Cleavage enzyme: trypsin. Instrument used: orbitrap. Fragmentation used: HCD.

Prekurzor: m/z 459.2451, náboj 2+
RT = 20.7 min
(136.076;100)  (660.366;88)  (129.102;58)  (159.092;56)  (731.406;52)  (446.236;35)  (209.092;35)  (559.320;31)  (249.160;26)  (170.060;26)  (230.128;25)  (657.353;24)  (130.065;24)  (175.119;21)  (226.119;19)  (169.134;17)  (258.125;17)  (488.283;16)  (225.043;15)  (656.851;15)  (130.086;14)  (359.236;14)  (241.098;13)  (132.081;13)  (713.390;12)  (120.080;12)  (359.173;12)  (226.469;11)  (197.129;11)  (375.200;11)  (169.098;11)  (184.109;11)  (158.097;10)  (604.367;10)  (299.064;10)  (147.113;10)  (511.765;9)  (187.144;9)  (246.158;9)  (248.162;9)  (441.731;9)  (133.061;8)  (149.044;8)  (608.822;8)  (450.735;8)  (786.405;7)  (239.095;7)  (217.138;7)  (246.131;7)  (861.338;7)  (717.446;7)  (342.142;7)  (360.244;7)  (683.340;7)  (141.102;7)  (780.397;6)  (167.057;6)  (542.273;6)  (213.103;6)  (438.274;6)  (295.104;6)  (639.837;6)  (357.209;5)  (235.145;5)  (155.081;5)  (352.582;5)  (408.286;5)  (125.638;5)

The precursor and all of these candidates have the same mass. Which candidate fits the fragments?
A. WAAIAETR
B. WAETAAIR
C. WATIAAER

C, peptide WATIAAER. Count the b and y ions that match: 4 for A, 5 for B and 8 for C.

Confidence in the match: very high
Fragment ions: 159.09: immonium W; 175.12: y1; 230.13: a2; 258.13: b2; 359.17: b3; 375.20: y3; 446.24: y4; 450.74: precursor-NH3++; 559.32: y5; 660.37: y6; 713.39: y7-H2O; 731.41: y7